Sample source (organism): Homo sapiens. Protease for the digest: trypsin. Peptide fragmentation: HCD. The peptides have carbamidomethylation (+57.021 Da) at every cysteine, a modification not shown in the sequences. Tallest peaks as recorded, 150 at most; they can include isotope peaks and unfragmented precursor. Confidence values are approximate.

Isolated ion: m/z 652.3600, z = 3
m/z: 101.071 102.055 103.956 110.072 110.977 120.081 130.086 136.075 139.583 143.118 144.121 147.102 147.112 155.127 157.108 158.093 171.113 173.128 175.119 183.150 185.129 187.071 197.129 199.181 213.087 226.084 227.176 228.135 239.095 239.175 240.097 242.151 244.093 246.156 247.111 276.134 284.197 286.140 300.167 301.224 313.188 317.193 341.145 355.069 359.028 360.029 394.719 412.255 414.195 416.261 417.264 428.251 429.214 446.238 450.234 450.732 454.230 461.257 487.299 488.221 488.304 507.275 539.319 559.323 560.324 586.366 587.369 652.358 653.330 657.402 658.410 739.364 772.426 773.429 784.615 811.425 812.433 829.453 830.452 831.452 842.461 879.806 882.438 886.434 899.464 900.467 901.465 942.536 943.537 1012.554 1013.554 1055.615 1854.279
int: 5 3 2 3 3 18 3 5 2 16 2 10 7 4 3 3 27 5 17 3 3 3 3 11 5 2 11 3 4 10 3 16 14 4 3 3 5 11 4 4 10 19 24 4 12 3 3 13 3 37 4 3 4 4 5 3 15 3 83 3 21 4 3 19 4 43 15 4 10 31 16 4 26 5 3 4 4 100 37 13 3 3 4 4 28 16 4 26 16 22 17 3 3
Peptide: VALQFPDQLLGDAVAVAAR as its M+1 isotope [highly likely]
Formula: C88H144N24O26
Explained intensity: 82%
Source protein: 2-(3-amino-3-carboxypropyl)histidine synthase subunit 2 (DPH2, Q9BQC3)
Protein positions: 50-68
Species: Homo sapiens
Neutral mass: 1954.058 Da (M+1 peak)
Order not shown by the fragments: V1-A2, P6-Q8
Assigned peaks:
175.12 y1+
246.16 y2+
317.19 y3+
416.26 y4+
487.30 y5+
586.37 y6+
657.40 y7+
772.43 y8+
829.45 y9+
942.54 y10+
1055.62 y11+
171.11 b2+
284.20 b3+
412.26 b4+
559.32 b5+
899.46 b8+
1012.55 b9+
157.11 y1-H2O+
158.09 y1-NH3+
300.17 y3-NH3+
882.44 b8-NH3+
143.12 a2+
185.13 int(AL)
187.07 int(DA)
199.18 int(LL-CO)
213.09 int(PD)
227.18 int(LL)
242.15 int(LQ)
244.09 int(DQ)
276.13 int(QF)
286.14 int(LGD)
313.19 int(ALQ)
341.15 int(PDQ)
454.23 int(PDQL)
101.07 immonium Q
120.08 immonium F
144.12 a2+ M+1
417.26 y4+ M+1
488.30 y5+ M+1
560.32 b5+ M+1
587.37 y6+ M+1
658.41 y7+ M+1
773.43 y8+ M+1
830.45 y9+ M+1
831.45 y9+ M+2
900.47 b8+ M+1
901.47 b8+ M+2
943.54 y10+ M+1
1013.55 b9+ M+1